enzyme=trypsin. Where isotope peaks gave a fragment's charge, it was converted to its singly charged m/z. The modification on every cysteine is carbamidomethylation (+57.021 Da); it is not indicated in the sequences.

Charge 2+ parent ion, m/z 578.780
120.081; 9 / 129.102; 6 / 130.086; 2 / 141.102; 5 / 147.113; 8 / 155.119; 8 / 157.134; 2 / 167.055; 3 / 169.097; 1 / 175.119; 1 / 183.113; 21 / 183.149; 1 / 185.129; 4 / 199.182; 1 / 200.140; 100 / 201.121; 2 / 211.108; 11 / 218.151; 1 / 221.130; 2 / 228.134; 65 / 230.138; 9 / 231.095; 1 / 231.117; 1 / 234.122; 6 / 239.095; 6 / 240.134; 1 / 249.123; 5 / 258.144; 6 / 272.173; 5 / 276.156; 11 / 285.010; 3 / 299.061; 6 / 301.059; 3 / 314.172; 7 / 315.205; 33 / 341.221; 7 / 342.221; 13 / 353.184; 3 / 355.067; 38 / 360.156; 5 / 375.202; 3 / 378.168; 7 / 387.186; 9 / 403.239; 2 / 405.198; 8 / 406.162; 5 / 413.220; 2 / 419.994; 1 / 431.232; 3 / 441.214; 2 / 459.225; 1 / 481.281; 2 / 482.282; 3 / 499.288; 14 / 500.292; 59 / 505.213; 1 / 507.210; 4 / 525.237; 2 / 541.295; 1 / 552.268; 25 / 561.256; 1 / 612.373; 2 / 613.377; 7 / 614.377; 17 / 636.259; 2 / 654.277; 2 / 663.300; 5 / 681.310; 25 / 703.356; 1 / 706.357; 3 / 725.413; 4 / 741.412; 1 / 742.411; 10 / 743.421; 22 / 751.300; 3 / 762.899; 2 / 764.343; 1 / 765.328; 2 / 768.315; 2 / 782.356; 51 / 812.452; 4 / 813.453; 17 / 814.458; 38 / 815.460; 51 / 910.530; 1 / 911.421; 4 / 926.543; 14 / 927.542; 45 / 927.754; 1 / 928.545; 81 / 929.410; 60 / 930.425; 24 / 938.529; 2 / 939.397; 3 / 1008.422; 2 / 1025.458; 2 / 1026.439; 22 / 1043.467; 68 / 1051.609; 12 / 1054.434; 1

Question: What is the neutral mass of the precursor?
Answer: 1155.545 Da, from (m/z − 1.00728) × 2.

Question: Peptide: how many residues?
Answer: Its length is 9 residues.

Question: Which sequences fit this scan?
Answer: INFTEFEEK
Conf.: high, 99%

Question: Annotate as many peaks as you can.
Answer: {"imm(F)": 120.081, "y1-H2O": 129.102, "y1-NH3": 130.086, "y1": 147.113, "a2": 200.140, "b2-NH3": 211.108, "int FT-CO": 221.130, "b2": 228.134, "int FT": 249.123, "y2-H2O": 258.144, "y2": 276.156, "int FTE-H2O": 360.156, "b3": 375.202, "int FTE": 378.168, "y3-H2O": 387.186, "y3": 405.198, "int EFE": 406.162, "b4-NH3": 459.225, "int TEFE": 507.210, "int FTEF": 525.237, "y4": 552.268, "y5-H2O": 663.300, "y5": 681.310, "y6-H2O": 764.343, "y6-NH3": 765.328, "y6": 782.356, "y7-H2O": 911.421, "y8-H2O": 1025.458, "y8-NH3": 1026.439, "y8": 1043.467}

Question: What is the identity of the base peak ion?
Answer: The m/z 200.140 peak is a2, meaning the first 2 residues (IN), charge 1+, minus CO.

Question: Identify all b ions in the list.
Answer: b2 and b3.

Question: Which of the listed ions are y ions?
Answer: y1, y2, y3, y4, y5, y6 and y8.

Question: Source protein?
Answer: Formin-like protein isoform X1 (LOC113501774, A0A7E5WDR9, Trichoplusia ni), residues 637 to 645.